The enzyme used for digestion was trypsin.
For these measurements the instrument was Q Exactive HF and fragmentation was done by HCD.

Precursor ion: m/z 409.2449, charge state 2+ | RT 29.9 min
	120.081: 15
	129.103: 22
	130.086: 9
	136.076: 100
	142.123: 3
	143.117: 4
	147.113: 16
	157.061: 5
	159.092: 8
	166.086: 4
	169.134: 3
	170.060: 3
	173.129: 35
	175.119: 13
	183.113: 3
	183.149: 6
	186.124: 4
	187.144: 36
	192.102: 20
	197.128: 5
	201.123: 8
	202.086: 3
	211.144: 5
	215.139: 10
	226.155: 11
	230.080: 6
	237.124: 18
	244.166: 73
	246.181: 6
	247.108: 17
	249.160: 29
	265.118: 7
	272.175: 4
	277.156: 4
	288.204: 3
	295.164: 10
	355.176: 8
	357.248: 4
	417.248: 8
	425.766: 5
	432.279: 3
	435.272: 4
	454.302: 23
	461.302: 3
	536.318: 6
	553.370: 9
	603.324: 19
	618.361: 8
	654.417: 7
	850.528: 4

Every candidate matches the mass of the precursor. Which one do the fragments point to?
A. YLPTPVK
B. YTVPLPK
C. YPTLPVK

The answer is B.

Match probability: 99%
Matched peaks: 129.103 = y(1)-H2O, 130.086 = y(1)-NH3, 136.076 = imm. Y, 147.113 = y(1), 169.134 = internal VP-CO, 173.129 = internal TV-CO, 183.113 = internal TV-H2O, 183.149 = internal PL-CO, 197.128 = internal VP, 201.123 = internal TV, 211.144 = internal PL, 226.155 = y(2)-H2O, 237.124 = a(2), 244.166 = y(2), 247.108 = b(2)-H2O, 265.118 = b(2), 357.248 = y(3), 454.302 = y(4), 553.370 = y(5), 654.417 = y(6)